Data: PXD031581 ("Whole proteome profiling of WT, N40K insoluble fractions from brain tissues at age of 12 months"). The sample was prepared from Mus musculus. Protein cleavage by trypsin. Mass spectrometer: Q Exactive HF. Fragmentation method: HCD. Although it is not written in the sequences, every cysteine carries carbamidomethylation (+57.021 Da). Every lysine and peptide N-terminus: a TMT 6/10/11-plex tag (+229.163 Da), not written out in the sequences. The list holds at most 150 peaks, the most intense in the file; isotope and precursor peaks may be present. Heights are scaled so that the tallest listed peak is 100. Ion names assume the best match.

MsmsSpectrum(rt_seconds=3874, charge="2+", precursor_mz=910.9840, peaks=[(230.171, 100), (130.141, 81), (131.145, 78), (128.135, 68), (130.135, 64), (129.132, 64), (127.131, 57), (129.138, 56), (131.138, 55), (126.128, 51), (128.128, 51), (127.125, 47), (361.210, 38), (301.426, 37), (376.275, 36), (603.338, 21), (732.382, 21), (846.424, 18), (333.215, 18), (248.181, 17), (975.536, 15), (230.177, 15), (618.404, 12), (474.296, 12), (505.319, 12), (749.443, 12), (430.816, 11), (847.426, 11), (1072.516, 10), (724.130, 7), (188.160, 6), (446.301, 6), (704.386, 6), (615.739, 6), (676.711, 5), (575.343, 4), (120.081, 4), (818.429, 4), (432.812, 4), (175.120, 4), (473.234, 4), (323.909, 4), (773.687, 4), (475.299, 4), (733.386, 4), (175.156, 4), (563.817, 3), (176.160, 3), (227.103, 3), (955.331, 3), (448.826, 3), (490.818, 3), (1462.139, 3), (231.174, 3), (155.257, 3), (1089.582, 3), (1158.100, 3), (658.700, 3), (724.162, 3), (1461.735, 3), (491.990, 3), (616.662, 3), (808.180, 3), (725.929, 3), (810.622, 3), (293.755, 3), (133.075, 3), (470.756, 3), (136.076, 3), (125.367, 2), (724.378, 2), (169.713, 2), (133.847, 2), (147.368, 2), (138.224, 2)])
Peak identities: 376.275 y1 +K, 505.319 y2 +E, 618.404 y3 +L, 749.443 y4 +M, 975.536 y6 +PE, 1089.582 y7 +N, 361.210 b1 +M, 474.296 b2 +L, 603.338 b3 +E, 732.382 b4 +E, 846.424 b5 +N, 1072.516 b7 +PE, 333.215 a1, 446.301 a2, 575.343 a3, 704.386 a4, 818.429 a5, 227.103 int(PE), 230.171 whole tag, 126.128 reporter ion, 127.125 reporter ion, 127.131 reporter ion, 128.128 reporter ion, 128.135 reporter ion, 129.132 reporter ion, 129.138 reporter ion, 130.135 reporter ion, 130.141 reporter ion, 131.138 reporter ion, 131.145 reporter ion, 231.174 whole tag 13C, 475.299 b2 13C, 733.386 b4 13C, 847.426 b5 13C
Top hit: MLEENPEMLEK
Conf.: 99%
Theoretical neutral mass: 1819.9466 Da | Taxon: Mus musculus | Residues whose order the peaks leave open: P6-E7